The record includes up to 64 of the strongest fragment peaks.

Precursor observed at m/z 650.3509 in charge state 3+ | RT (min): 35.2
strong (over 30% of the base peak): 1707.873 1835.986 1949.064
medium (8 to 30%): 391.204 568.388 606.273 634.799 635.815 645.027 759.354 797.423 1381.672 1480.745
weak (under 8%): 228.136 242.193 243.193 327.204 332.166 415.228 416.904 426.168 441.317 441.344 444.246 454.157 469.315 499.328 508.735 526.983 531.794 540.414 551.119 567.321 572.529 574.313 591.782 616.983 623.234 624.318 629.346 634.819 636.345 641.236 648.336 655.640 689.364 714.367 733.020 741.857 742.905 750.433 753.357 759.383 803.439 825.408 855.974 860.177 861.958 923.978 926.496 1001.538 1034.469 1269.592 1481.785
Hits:
1. IKNIVISFEEQKEESR [very strong, 99%]
Mods: none
Elemental formula: C85H141N23O29
Calculated mass: 1948.0266 Da
Precursor error: +2.2 ppm
Share of listed intensity explained: 62%
Bonds covered: 9 of 15
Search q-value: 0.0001
Species: Arabidopsis thaliana
Neutral mass: 1948.031 Da
Labelled peaks:
mz,ion
1949.064,prec
1835.986,y15
1707.873,y14
1480.745,y12
1381.672,y11
391.204,y3
797.423,y13^2
634.799,y10^2
568.388,b5
242.193,b2
508.735,y8-H2O^2
469.315,b4
648.336,y5
759.383,y6-NH3
228.136,int. NI
1034.469,y8
327.204,int. NIV

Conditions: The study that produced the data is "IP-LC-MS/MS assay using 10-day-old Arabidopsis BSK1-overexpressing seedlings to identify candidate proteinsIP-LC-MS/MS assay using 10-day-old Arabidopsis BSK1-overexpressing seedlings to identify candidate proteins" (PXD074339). Sample species: Arabidopsis thaliana. Recorded for this sample: material: seedlings; time: 10 days; extract: anti-GFP immunoprecipitation. Enzyme used for proteolysis: trypsin. Instrument: timsTOF Pro (fragmentation by CID).